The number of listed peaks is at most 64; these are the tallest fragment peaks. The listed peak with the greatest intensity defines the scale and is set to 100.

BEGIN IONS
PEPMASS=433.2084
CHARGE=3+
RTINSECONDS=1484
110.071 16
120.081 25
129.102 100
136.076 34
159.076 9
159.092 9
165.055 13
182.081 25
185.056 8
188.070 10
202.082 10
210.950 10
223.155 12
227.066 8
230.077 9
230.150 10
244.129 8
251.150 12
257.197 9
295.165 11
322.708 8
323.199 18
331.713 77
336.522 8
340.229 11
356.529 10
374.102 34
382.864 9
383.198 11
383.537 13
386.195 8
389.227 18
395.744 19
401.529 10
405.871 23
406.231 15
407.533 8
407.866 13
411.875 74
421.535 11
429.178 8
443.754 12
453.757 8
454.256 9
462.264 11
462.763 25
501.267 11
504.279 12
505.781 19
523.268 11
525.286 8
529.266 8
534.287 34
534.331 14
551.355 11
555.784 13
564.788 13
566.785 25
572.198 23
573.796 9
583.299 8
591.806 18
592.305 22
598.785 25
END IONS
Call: [-17.0265]-QDM[+15.9949]FDKKTKAS (confidence 99%)
Mods: cyclisation to pyroglutamate on the N-terminus and oxidation on M3; Molecular formula: C55H88N14O20S; Calculated monoisotopic mass: 1296.6020 Da; Share of listed intensity explained: 32%; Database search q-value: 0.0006; Taxon: Homo sapiens; Neutral mass: 1296.603 Da; Order not shown by the fragments: Q1-D2, T8-S11
Assigned peaks: 331.713 is y6++, 411.875 is precursor-CH4SO+++, 374.102 is b3, 462.763 is y8++, 120.081 is imm. F, 572.198 is b5-CH4SO, 323.199 is y6-NH3++, 389.227 is y7++, 406.231 is y4, 454.256 is y8-H2O++ M+1, 159.076 is y2-H2O, 453.757 is y8-H2O++, 227.066 is b2, 322.708 is y6-H2O++

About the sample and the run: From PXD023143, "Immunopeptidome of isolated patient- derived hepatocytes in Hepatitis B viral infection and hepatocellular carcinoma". Sample: Homo sapiens. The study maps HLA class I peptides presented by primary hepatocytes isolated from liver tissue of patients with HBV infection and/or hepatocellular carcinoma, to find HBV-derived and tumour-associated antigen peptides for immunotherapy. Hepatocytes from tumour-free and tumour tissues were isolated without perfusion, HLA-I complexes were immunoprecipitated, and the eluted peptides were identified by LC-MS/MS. The workflow contained no protease digestion step. Fragmentation was carried out by HCD, with Orbitrap Fusion Lumos as the instrument.